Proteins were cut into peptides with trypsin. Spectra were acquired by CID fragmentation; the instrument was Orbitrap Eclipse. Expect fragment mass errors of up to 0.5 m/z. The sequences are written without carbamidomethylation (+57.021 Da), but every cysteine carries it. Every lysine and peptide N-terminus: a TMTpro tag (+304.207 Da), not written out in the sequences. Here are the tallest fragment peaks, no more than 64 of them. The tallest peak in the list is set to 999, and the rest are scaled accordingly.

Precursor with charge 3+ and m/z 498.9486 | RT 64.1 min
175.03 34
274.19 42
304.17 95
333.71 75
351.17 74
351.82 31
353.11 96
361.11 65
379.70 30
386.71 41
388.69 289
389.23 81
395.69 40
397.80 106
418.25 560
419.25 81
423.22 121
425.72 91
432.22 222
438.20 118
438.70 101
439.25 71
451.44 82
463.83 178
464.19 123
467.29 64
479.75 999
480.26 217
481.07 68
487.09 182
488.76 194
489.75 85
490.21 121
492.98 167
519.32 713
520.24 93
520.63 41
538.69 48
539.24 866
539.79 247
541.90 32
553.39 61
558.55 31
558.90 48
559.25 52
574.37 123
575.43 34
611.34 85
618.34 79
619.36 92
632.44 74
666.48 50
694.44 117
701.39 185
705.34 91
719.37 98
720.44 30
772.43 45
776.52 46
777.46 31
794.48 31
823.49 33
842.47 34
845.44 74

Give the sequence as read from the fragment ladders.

The 3+ precursor at m/z 498.9486 corresponds to a neutral mass of 1493.824 Da.

Here is the y series, read from the C-terminus and starting from water plus a proton (19.018):
y1 175.03: +156.01 = R
y2 274.19: +99.16 = V
y3 361.11: +86.92 = S
y4 418.25: +57.14 = G
y5 519.32: +101.07 = T
y6 632.44: +113.12 = L/I
y7 719.37: +86.93 = S
Difference between MH+ and the last y ion: 775.46 = an unread stretch

b-ion series, N-terminus onward, starting at 1.007 (a proton):
b ion 574.37: +573.36 = tentatively L/I + R, after taking off the terminal +304.21, order unknown
b ion 705.34: +130.97 = M
b ion 776.52: +71.18 = A

The steps fix [573.36 Da]MASLTGSVR, where a mass stands for residues that they leave open. Read L as L or I.

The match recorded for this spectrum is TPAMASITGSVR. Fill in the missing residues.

- [TMTpro]-TPA: calculated 573.345, observed 573.36
Its calculated mass is 1493.820 Da, and the precursor gives 1493.824.

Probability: 99%
Peak assignments:
479.75  b7-H2O++
539.24  b8++
519.32  y5
418.25  y4
432.22  b6++
488.76  b7++
492.98  prec-H2O+++
574.37  b3
423.22  b6-H2O++
719.37  y7
520.24  y5 M+1
705.34  b4
611.34  b10++
419.25  y4 M+1
845.44  b6-H2O
632.44  y6
361.11  y3
776.52  b5
274.19  y2
395.69  y8++
175.03  y1
575.43  b3 M+1
720.44  y7 M+1